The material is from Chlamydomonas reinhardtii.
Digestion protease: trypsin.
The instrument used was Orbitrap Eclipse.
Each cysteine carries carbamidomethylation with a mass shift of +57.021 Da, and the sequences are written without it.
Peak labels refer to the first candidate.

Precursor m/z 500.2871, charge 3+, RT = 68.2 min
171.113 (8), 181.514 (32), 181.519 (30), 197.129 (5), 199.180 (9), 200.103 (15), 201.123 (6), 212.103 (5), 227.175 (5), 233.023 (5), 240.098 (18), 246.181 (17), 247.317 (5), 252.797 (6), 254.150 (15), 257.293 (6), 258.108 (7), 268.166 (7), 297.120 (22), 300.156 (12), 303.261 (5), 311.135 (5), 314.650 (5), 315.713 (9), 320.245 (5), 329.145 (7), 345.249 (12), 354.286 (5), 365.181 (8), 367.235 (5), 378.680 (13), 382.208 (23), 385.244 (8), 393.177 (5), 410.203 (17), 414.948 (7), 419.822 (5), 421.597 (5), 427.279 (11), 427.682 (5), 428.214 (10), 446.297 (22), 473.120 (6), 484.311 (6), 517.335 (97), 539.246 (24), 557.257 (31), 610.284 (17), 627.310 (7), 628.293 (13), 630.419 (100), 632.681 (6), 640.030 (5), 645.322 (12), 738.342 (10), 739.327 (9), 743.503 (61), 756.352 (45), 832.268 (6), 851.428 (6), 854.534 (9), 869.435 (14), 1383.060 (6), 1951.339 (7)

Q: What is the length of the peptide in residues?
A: It contains 14 residues.

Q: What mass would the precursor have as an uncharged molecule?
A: First m/z − 1.00728, then × 3: 1497.839 Da.

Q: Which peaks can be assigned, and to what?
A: 171.11 (internal GL); 199.18 (internal LL-CO); 200.10 (internal AQ); 201.12 (internal TV); 227.18 (internal LL); 240.10 (b2-H2O); 246.18 (y2); 258.11 (b2); 297.12 (b3-H2O); 300.16 (internal GLE); 311.14 (internal EAQ-H2O); 315.71 (y6^2); 329.15 (internal EAQ); 345.25 (y3); 385.24 (internal LATV); 410.20 (b4-H2O); 427.28 (y8-H2O^2); 428.21 (b4); 446.30 (y4); 517.34 (y5); 539.25 (b5-H2O); 557.26 (b5); 610.28 (b6-H2O); 628.29 (b6); 630.42 (y6); 738.34 (b7-H2O); 739.33 (b7-NH3); 743.50 (y7); 756.35 (b7); 851.43 (b8-H2O); 854.53 (y8-NH3); 869.44 (b8)

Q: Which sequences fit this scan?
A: EQGLEAQLLATVVK, 99%

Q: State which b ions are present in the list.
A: b2, b4, b5, b6, b7 and b8.

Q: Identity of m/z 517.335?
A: m/z 517.335 represents y5, namely the last 5 residues (ATVVK), charge 1+.

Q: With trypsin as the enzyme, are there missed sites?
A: Zero.

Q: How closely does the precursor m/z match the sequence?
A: From the calculated m/z, 500.2874, an error of -0.5 ppm follows.